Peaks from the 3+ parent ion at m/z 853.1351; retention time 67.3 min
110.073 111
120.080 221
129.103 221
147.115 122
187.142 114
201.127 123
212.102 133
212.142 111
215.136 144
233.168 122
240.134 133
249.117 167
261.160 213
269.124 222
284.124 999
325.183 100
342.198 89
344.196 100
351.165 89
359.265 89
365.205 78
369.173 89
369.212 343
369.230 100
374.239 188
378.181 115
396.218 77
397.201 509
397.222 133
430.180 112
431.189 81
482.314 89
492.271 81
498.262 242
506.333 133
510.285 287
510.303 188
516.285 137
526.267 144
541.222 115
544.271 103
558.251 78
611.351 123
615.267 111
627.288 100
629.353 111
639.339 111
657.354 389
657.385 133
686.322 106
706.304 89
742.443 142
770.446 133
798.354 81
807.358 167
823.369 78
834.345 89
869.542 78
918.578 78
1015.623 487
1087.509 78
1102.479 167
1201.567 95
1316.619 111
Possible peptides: {"ITFEKEGDQGPNIIPADIIFIVK": "very likely"}
Modifications: none
Molecular formula: C119H189N27O35
Monoisotopic mass: 2556.3839 Da
Precursor mass error: -0.2 ppm
Matched intensity: 19%
Bonds covered: 7 of 22
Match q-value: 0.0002
Protein: DnaJ homolog subfamily B member 13 (Dnajb13, Q80Y75)
Protein positions: 194-216
Ion assignments:
110.073 111 (unknown)
120.080 221 (imm F)
129.103 221 (y1-H2O)
147.115 122 (y1)
187.142 114 (a2)
201.127 123 (unknown)
212.102 133 (unknown)
212.142 111 (unknown)
215.136 144 (b2)
233.168 122 (unknown)
240.134 133 (unknown)
249.117 167 (unknown)
261.160 213 (unknown)
269.124 222 (unknown)
284.124 999 (unknown)
325.183 100 (unknown)
342.198 89 (unknown)
344.196 100 (b3-H2O)
351.165 89 (unknown)
359.265 89 (y3)
365.205 78 (unknown)
369.173 89 (unknown)
369.212 343 (unknown)
369.230 100 (unknown)
374.239 188 (unknown)
378.181 115 (unknown)
396.218 77 (unknown)
397.201 509 (unknown)
397.222 133 (unknown)
430.180 112 (unknown)
431.189 81 (unknown)
482.314 89 (unknown)
492.271 81 (unknown)
498.262 242 (unknown)
506.333 133 (y4)
510.285 287 (unknown)
510.303 188 (unknown)
516.285 137 (unknown)
526.267 144 (unknown)
541.222 115 (unknown)
544.271 103 (unknown)
558.251 78 (unknown)
611.351 123 (unknown)
615.267 111 (unknown)
627.288 100 (unknown)
629.353 111 (unknown)
639.339 111 (unknown)
657.354 389 (unknown)
657.385 133 (unknown)
686.322 106 (unknown)
706.304 89 (unknown)
742.443 142 (unknown)
770.446 133 (unknown)
798.354 81 (unknown)
807.358 167 (unknown)
823.369 78 (unknown)
834.345 89 (unknown)
869.542 78 (unknown)
918.578 78 (y8)
1015.623 487 (y9)
1087.509 78 (b10-H2O)
1102.479 167 (unknown)
1201.567 95 (unknown)
1316.619 111 (b12)

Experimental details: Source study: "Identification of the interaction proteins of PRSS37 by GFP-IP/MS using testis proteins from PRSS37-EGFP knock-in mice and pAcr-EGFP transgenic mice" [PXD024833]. Organism(s): Mus musculus. Experimental condition: material: testis; genotype: PRSS37-EGFP knock-in heterozygous; extract: anti-GFP immunoprecipitation. Digestion was done with trypsin. Instrument: TripleTOF 5600.